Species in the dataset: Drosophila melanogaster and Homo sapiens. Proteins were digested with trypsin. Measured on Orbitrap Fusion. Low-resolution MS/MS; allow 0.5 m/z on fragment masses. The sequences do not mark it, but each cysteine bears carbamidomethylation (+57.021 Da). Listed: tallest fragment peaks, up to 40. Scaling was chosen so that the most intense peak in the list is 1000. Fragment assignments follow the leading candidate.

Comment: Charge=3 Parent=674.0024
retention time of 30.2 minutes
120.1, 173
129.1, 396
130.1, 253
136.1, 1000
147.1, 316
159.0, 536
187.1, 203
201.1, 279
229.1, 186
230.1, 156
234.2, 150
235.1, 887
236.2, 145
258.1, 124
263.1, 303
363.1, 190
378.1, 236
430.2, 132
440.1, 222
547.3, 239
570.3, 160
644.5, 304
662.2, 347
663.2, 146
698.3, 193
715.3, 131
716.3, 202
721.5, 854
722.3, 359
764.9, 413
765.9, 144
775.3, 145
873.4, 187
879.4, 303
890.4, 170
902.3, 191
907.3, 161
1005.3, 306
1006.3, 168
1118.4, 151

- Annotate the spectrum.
  y1+ at 147.1, y2+ at 234.2, y3+ at 363.1, y5+ at 547.3, y6+ at 662.2, y7+ at 775.3, y8+ at 890.4, y9+ at 1005.3, y10+ at 1118.4, b4++ at 229.1, b6+ at 716.3, b7+ at 902.3, y1-H2O+ at 129.1, b6-H2O+ at 698.3, immonium W at 159.0, y6+ 13C at 663.2, y9+ 13C at 1006.3

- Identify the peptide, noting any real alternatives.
  KTPEM(+15.99)LWLDDLDALESK (0.99)

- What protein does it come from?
  DNA topoisomerase 2 (Top2, P15348, Drosophila melanogaster), residues 1159 to 1175.

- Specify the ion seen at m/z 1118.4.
  The peak at m/z 1118.4 comes from y10+, that is, the last 10 residues (LDDLDALESK), charge 1+.

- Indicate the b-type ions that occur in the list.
  b4, b6 and b7.

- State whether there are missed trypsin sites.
  1, on the C-terminal side of K1.